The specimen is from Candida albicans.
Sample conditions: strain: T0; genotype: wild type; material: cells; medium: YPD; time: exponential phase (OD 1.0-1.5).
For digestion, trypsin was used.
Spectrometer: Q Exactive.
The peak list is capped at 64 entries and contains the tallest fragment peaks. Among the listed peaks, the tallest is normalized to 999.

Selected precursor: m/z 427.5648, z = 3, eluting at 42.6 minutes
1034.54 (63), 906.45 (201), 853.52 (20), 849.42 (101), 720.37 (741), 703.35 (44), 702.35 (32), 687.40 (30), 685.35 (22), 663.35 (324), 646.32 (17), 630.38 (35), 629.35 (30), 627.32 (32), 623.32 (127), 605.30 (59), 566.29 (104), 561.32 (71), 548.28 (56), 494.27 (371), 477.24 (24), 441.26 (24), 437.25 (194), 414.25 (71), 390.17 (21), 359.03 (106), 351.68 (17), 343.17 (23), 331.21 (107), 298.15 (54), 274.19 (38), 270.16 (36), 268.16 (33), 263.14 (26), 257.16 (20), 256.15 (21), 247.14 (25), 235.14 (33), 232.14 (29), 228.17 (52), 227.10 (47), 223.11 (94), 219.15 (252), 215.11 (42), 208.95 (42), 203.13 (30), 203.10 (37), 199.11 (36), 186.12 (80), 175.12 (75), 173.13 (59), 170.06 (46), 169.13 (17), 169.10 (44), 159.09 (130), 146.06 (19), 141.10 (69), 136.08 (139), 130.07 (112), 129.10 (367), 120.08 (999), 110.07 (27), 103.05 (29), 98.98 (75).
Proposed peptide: FVKWPE[Carbamidomethyl]YVR
ID confidence: 65%
Marked peaks: y1 175.12, y2 274.19, y3 437.25, y4 623.32, y5 720.37, y6 906.45, y7 1034.54, b2 247.14, b4 561.32, y2-NH3 257.16, y4-H2O 605.30, y5-H2O 702.35, y5-NH3 703.35, y5-H2O++ 351.68, a2 219.15, internal VK 228.17, internal YV-CO 235.14, internal YV 263.14, internal VKW 414.25, imm F 120.08, imm Y 136.08, imm W 159.09